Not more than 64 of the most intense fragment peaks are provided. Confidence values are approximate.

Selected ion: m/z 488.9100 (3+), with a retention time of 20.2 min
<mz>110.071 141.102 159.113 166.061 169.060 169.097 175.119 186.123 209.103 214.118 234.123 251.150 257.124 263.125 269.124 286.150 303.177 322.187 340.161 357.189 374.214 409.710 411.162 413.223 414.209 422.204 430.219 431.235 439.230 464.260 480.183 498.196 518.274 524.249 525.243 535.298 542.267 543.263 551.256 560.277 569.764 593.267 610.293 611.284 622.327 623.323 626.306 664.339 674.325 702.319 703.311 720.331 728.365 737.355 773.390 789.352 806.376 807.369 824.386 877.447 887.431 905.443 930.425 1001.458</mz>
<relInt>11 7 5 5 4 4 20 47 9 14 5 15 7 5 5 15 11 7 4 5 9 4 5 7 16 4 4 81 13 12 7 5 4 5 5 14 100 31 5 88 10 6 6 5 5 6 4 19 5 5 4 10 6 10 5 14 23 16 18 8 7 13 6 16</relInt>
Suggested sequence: NVIHASDSVE(-h2o)GAQR
Confidence: 45%
Competing matches: NVIHASDS(-h2o)VEGAQR (40%)
Positional isomers that this scan does not fully resolve.
Protein's organism: Homo sapiens
Neutral mass: 1463.708 Da
Annotated peaks, taking the likeliest candidate: imm H at 110.071, int E(-h2o)G at 169.060, y1 at 175.119, a2 at 186.123, int HA at 209.103, b2 at 214.118, int IH at 251.150, int GAQ at 257.124, y5-NH3++ at 263.125, y2-NH3 at 286.150, y2 at 303.177, int IHA at 322.187, y3-NH3 at 357.189, y3 at 374.214, int HASD at 411.162, y4-H2O at 413.223, y4-NH3 at 414.209, y8++ at 422.204, y4 at 431.235, b4 at 464.260, b5-NH3 at 518.274, y5-NH3 at 525.243, b5 at 535.298, y5 at 542.267, y11++ at 569.764, b6 at 622.327, y6-H2O at 623.323, y12++ at 626.306, b7-NH3 at 720.331, y7 at 728.365, b7 at 737.355, b8-H2O at 806.376, b8-NH3 at 807.369, b8 at 824.386, b9-H2O at 905.443, y9 at 930.425, y10 at 1001.458

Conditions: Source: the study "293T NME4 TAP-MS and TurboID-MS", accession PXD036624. Biological source: Homo sapiens. Sample details: strain: HEK293T; material: cells; treatment: bait: NME4. Proteins were proteolysed with trypsin. Setup: Q Exactive HF, HCD.